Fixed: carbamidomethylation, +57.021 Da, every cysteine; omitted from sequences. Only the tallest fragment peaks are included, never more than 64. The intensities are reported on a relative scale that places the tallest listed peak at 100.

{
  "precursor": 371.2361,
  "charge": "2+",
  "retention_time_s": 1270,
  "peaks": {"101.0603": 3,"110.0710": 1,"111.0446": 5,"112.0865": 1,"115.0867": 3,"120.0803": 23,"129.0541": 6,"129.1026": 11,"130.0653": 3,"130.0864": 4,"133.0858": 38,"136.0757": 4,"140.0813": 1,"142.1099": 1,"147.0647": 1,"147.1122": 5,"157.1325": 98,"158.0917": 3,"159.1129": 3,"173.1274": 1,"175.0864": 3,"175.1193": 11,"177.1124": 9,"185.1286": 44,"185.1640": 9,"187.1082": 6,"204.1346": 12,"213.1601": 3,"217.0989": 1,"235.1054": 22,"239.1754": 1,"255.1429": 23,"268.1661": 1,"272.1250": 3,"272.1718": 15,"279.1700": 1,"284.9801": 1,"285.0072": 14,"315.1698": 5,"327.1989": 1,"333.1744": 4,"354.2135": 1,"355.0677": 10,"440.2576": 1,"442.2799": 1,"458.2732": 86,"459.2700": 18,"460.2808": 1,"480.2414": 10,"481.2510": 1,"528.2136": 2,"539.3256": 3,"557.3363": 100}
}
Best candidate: ALVSVPR, probability 90%
Chemical formula: C33H60N10O9
Precursor error: +4.3 ppm
Explained intensity: 64%
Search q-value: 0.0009
Labelled peaks: 557.3363 [y5] | 157.1325 [a2] | 458.2732 [y4] | 185.1286 [b2] | 255.1429 [y2-NH3] | 272.1718 [y2] | 175.1193 [y1] | 185.1640 [internal LV-CO] | 187.1082 [internal VS] | 213.1601 [internal LV] | 158.0917 [y1-NH3] | 159.1129 [internal VS-CO] | 539.3256 [y5-H2O] | 354.2135 [y3-NH3] | 327.1989 [y6-NH3 2+] | 440.2576 [y4-H2O] | 112.0865 [R-NH3 immonium]

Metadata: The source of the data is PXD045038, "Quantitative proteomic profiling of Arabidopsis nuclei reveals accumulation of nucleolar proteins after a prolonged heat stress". Sample from Arabidopsis thaliana. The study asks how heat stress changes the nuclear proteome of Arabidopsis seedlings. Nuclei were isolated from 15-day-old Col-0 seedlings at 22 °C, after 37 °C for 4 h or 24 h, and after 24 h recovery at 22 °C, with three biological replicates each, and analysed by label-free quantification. The sample: strain: Col-0; material: seedling nuclei; time: 15-day-old seedlings; medium: MS medium with 1% sucrose; extract: nuclear protein extract. Proteins were subjected to digestion with trypsin. Mass spectrometer: Q Exactive Plus.